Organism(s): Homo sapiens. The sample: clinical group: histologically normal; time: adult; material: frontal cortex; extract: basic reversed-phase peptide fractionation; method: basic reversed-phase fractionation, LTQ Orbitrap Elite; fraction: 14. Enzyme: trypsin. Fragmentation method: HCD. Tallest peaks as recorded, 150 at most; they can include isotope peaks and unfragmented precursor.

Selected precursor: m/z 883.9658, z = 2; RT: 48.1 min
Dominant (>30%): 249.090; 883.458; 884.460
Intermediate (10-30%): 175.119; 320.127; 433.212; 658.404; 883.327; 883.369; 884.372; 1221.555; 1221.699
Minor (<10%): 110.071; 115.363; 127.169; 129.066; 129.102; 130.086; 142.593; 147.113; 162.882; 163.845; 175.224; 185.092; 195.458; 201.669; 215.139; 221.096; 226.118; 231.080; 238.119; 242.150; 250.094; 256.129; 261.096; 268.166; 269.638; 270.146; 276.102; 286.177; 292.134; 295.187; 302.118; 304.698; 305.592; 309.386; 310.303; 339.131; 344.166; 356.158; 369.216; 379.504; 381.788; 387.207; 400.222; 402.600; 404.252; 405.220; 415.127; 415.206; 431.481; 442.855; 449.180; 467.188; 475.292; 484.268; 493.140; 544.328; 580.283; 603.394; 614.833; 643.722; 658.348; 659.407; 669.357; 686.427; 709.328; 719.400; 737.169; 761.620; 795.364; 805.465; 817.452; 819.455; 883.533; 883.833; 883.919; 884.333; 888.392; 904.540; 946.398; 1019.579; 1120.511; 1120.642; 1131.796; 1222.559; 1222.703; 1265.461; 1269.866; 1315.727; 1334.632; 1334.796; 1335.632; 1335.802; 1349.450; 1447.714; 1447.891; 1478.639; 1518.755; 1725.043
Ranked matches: {"M(ox)TAILTTDVSDKAGSIK": "highly likely, 90%"}
PTMs: oxidation on M1
Chemical formula: C74H131N19O28S
Calculated monoisotopic mass: 1765.9132 Da
Error: +2.2 ppm
Matched intensity: 21%
Source protein: Ankyrin-2 (ANK2, Q01484)
Residues: 1517-1533
Observed mass: 1765.917 Da
Order taken from the database: M1-T2, L5-K12, G14-I16
Fragment ions:
  129.10 y1-H2O+
  130.09 y1-NH3+
  147.11 y1+
  185.09 b2-CH4SO+
  221.10 a2+
  231.08 b2-H2O+
  249.09 b2+
  250.09 b2+ 13C
  256.13 b3-CH4SO+
  268.17 TAI-H2O internal
  286.18 TAI internal
  292.13 a3+
  302.12 b3-H2O+
  320.13 b3+
  369.22 b4-CH4SO+
  404.25 y4+
  433.21 b4+
  475.29 y5+